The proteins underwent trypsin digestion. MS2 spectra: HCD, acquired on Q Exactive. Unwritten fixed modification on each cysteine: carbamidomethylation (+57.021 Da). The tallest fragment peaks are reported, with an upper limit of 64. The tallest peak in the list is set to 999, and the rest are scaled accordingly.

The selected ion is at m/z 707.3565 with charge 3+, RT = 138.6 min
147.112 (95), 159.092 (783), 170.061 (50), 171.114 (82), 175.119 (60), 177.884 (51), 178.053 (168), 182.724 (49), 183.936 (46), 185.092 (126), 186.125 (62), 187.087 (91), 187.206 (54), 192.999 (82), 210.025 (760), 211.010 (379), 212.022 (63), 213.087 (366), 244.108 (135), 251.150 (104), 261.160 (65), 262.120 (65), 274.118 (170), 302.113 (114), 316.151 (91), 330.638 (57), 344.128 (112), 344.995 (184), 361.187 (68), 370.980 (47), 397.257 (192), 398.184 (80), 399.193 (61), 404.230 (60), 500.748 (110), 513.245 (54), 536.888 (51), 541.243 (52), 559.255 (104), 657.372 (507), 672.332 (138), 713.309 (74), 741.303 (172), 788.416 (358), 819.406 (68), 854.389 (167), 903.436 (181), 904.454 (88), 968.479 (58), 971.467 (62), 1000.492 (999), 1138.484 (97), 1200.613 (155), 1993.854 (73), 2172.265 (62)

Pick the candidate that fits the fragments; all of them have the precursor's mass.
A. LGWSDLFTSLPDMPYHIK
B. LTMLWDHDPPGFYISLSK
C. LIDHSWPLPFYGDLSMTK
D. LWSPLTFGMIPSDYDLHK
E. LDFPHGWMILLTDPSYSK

Final answer: A, LGWSDLFTSLPDMPYHIK.

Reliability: 0.99
Peak annotations:
147.112	y1
397.257	y3
657.372	y5
788.416	y6
903.436	y7
1000.492	y8
500.748	y8(2+)
1200.613	y10
171.114	b2
559.255	b5
672.332	b6
819.406	b7
541.243	b5-H2O
185.092	PD-CO internal
213.087	PD internal
244.108	GW internal
251.150	HI internal
261.160	LF internal
274.118	WS internal
316.151	SDL internal
344.128	PDM internal
398.184	PYH internal
741.303	PDMPYH internal
159.092	imm(W)